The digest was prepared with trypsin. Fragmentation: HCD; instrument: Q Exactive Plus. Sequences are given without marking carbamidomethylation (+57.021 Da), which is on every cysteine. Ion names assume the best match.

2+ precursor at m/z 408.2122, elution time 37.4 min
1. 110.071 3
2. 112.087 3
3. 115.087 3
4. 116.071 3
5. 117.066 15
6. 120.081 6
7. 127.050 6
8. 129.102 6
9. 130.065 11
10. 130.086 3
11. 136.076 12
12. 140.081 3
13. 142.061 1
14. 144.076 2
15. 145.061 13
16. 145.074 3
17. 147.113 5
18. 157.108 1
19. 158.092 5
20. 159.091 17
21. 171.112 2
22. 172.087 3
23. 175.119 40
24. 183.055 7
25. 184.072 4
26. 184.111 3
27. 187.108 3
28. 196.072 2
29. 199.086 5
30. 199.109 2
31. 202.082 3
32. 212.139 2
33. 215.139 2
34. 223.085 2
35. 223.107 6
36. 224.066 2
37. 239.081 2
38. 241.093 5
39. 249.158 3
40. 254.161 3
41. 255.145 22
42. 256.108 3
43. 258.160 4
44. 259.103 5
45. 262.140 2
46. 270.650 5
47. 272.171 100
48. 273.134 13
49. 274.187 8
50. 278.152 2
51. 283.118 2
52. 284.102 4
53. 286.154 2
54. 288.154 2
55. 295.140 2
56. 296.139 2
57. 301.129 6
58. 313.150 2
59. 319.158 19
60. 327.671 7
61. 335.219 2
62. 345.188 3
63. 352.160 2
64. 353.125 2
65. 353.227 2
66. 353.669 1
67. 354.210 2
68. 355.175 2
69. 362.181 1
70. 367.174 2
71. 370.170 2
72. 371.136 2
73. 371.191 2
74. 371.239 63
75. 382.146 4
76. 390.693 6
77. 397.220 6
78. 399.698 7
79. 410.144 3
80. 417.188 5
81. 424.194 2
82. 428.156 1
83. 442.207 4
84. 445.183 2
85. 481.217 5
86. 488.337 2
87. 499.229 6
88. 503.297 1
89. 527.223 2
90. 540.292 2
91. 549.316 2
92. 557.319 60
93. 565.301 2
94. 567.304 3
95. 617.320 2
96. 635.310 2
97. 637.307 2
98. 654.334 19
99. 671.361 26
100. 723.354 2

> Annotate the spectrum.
{"175.119": "y1", "272.171": "y2", "371.239": "y3", "557.319": "y4", "671.361": "y5", "145.061": "b2", "259.103": "b3", "445.183": "b4", "157.108": "y1-H2O", "158.092": "y1-NH3", "254.161": "y2-H2O", "255.145": "y2-NH3", "353.227": "y3-H2O", "354.210": "y3-NH3", "540.292": "y4-NH3", "270.650": "y4-NH3++", "654.334": "y5-NH3", "327.671": "y5-NH3++", "371.191": "y6-NH3++", "127.050": "b2-H2O", "241.093": "b3-H2O", "428.156": "b4-NH3", "527.223": "b5-NH3", "117.066": "a2", "417.188": "a4", "399.698": "precursor-NH3++", "184.072": "internal SN-H2O", "202.082": "internal SN", "258.160": "internal WV-CO", "273.134": "internal NW-CO", "286.154": "internal WV", "301.129": "internal NW", "112.087": "immonium R-NH3", "159.091": "immonium W"}

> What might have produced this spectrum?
{"GSNWVPR": 0.99}